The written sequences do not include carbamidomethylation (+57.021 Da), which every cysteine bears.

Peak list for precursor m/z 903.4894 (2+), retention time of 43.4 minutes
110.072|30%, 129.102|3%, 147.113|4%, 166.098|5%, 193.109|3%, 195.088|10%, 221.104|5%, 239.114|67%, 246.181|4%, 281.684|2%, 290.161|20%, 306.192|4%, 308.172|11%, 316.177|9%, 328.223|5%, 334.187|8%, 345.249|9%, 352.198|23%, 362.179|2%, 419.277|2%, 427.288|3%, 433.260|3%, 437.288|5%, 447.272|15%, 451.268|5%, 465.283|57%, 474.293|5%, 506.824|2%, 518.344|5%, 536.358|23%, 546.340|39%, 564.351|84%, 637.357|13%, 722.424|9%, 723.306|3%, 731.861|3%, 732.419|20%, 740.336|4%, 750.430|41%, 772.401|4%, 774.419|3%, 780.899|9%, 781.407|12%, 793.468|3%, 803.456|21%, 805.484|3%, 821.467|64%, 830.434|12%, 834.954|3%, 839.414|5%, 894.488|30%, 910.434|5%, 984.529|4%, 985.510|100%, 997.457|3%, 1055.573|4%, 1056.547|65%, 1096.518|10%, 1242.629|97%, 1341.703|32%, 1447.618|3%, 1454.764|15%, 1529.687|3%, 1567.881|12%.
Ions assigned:
- 147.113: y1
- 246.181: y2
- 345.249: y3
- 474.293: y4
- 637.357: y5
- 774.419: y6
- 985.510: y8
- 1056.547: y9
- 1242.629: y10
- 1341.703: y11
- 1454.764: y12
- 1567.881: y13
- 834.954: y14++
- 239.114: b2
- 352.198: b3
- 465.283: b4
- 564.351: b5
- 750.430: b6
- 821.467: b7
- 780.899: b13++
- 830.434: b14++
- 129.102: y1-H2O
- 328.223: y3-NH3
- 221.104: b2-H2O
- 334.187: b3-H2O
- 447.272: b4-H2O
- 546.340: b5-H2O
- 732.419: b6-H2O
- 803.456: b7-H2O
- 437.288: a4
- 536.358: a5
- 793.468: a7
- 894.488: precursor-H2O++
- 427.288: int TLLV
- 740.336: int PNHYQ(deam)V
- 110.072: imm(H)
- 781.407: b13++ 13C
Suggested sequence: HTLLVWAPNHYQ(deam)VVK (confident)
Modifications: deamidation on Q12; Chemical formula: C86H128N22O21; Calculated monoisotopic mass: 1804.9624 Da; Error: +1.0 ppm; Explained intensity: 87%; Bonds covered: 13 of 14; Residues the ladder does not order: P8-N9

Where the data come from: organism=Homo sapiens. The proteins had been digested by trypsin. MS2 fragmentation method: HCD.